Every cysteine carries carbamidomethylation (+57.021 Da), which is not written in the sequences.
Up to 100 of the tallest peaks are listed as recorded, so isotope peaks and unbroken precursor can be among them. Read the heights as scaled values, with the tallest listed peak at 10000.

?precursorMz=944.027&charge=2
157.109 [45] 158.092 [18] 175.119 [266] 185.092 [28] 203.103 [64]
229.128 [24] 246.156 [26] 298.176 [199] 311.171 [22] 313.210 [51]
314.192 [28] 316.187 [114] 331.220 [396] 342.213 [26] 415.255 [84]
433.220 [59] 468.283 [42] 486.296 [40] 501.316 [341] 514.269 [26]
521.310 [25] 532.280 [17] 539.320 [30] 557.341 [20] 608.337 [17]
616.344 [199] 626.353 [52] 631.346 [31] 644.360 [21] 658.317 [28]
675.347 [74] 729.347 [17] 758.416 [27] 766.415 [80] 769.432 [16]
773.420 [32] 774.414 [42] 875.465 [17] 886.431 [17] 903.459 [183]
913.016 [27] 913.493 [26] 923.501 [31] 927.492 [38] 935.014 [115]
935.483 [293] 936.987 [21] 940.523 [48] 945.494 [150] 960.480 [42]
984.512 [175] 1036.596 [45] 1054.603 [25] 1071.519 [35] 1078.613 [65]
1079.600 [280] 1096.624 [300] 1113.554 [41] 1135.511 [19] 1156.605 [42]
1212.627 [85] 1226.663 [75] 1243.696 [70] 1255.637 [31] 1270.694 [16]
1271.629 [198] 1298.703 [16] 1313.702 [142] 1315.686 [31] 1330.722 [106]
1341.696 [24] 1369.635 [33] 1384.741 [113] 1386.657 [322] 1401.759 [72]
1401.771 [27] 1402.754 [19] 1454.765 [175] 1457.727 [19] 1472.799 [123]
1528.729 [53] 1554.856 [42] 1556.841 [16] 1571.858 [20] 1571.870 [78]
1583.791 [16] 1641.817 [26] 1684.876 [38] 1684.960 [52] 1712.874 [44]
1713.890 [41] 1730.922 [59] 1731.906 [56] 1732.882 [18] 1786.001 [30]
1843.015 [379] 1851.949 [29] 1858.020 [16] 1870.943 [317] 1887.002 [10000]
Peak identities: 175.119 y1 +R; 331.220 y2 +R; 1096.624 y11; 1243.696 y12 +F; 1330.722 y13 +S; 1401.759 y14 +A; 1472.799 y15 +A; 1571.870 y16 +V; 1684.960 y17 +I; 1786.001 y18 +T; 203.103 b2 +TT; 316.187 b3 +I; 415.255 b4 +V; 486.296 b5 +A; 644.360 b7 +AS; 1556.841 b17; 157.109 y1-H2O; 158.092 y1-NH3; 313.210 y2-H2O; 314.192 y2-NH3; 769.432 y7-NH3; 1078.613 y11-H2O; 1079.600 y11-NH3; 1226.663 y12-NH3; 1313.702 y13-NH3; 1384.741 y14-NH3; 185.092 b2-H2O; 298.176 b3-H2O; 468.283 b5-H2O; 539.320 b6-H2O; 626.353 b7-H2O; 773.420 b8-H2O; 927.492 b10-H2O; 984.512 b11-H2O; 935.014 prec-H2O²⁺; 1402.754 y14 M+1
Leading candidate: TTIVAASFPGGVVLAGDRR
Certainty: strong
Molecular formula: C83H139N25O25
Calculated monoisotopic mass: 1886.0374 Da
Share of listed intensity explained: 19%
Protein: Proteasome subunit beta (prcB, A0ABY3ZBB1)
Residues: 31-49
Neutral mass: 1886.039 Da

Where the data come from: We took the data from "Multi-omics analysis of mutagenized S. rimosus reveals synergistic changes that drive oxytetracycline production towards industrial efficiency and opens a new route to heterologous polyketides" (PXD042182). Sample: Streptomyces rimosus subsp. rimosus. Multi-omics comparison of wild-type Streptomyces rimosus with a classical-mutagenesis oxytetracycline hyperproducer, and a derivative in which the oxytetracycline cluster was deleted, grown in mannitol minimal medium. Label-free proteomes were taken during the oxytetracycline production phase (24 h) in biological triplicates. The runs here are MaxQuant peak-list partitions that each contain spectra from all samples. Sample details: material: cells. The digesting enzyme was trypsin. The instrument in this experiment was Q Exactive HF. Multiply charged fragments may be listed at their singly charged m/z, since the data were charge-deconvoluted.